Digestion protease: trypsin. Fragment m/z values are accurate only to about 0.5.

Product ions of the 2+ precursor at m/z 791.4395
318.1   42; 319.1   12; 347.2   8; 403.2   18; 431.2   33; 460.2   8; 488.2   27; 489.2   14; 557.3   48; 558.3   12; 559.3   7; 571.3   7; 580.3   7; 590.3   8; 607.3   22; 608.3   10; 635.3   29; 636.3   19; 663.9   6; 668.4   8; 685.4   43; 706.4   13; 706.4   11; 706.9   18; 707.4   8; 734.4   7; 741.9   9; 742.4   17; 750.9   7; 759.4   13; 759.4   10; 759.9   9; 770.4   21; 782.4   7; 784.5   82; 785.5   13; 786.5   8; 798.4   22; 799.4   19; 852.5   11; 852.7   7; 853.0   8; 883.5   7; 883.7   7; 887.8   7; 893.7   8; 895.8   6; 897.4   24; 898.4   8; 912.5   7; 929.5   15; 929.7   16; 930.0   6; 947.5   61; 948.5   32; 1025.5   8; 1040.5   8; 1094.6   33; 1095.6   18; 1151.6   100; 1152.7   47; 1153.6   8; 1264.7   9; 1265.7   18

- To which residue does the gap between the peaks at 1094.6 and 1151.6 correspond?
  Difference 57.0, in line with glycine (G) (residue mass 57.0).

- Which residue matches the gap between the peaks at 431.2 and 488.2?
  Observed 57.0, residue mass 57.0, matched to glycine (G).

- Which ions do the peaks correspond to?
  y3+: 347.2
y5+: 557.3
y6+: 685.4
y7+: 784.5
y8+: 947.5
y9+: 1094.6
y10+: 1151.6
y11+: 1264.7
y12++: 706.9
y13++: 742.4
b3+: 318.1
b4+: 431.2
b5+: 488.2
b6+: 635.3
b7+: 798.4
b8+: 897.4
b9+: 1025.5
y6-NH3+: 668.4
y8-H2O+: 929.5
a4+: 403.2
a6+: 607.3
a7+: 770.4
y4+ or a5+: 460.2
parent-H2O++: 782.4
y5+ iso1: 558.3
y7+ iso1: 785.5
b8+ iso1: 898.4
y8+ iso1: 948.5
y9+ iso1: 1095.6
y10+ iso1: 1152.7

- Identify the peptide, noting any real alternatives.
  VAM(ox)LGFYVQPLVTK, very strong

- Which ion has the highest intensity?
  For m/z 1151.6, the assignment is y10+: the last 10 residues (GFYVQPLVTK), charge 1+.

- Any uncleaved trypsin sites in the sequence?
  Missed cleavages: none.

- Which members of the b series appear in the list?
  b3, b4, b5, b6, b7, b8 and b9.